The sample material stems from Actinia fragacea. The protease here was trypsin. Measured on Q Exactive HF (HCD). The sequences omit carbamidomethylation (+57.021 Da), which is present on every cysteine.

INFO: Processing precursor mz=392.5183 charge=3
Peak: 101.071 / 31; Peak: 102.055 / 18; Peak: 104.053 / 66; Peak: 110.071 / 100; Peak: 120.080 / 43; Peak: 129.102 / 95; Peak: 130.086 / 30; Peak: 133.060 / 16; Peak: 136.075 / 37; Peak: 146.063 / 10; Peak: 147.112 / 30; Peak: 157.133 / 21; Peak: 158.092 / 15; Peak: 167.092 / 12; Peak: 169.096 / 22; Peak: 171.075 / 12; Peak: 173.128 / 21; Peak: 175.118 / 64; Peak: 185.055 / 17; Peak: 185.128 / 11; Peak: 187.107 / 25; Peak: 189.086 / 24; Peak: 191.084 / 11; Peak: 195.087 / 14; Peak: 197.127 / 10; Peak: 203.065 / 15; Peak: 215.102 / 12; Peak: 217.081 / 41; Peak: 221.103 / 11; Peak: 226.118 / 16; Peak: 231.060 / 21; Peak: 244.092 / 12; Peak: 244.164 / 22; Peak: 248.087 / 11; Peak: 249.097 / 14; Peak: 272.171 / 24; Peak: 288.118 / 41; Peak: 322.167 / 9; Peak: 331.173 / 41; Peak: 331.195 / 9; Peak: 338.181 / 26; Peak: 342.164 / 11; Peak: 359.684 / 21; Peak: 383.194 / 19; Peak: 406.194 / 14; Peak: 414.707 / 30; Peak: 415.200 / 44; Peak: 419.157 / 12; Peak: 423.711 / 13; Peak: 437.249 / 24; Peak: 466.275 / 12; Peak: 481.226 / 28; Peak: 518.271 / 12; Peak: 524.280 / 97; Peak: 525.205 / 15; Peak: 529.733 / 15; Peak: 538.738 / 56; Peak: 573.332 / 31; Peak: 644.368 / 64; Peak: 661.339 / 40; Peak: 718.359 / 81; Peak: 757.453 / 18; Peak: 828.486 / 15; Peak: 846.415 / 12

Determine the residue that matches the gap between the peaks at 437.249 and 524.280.
A difference of 87.031 is observed; it matches serine (S), residue mass 87.032.

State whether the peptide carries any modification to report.
Negative.

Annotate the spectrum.
175.118	y1 +R
338.181	y2 +Y
437.249	y3 +V
524.280	y4 +S
661.339	y5 +H
331.173	y5++
718.359	y6 +G
359.684	y6++
846.415	y7 +Q
423.711	y7++
481.226	y8++ +D
538.738	y9++ +D
215.102	b2 +VD
158.092	y1-NH3
322.167	y5-H2O++
414.707	y7-H2O++
415.200	y7-NH3++
529.733	y9-H2O++
187.107	a2
167.092	internal GH-CO
195.087	internal GH
203.065	internal DD-CO
231.060	internal DD
244.092	internal DQ
101.071	imm(Q)
110.071	imm(H)
136.075	imm(Y)

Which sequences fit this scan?
VDDQGHSVYR 99%

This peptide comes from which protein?
DNA replication licensing factor MCM2 (LOC116307557, A0A6P8J2B7, Actinia tenebrosa), residues 189 to 198.

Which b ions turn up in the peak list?
b2.

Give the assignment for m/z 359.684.
Assignment for m/z 359.684: y6++, i.e. the last 6 residues (GHSVYR), charge 2+.

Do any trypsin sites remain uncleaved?
No.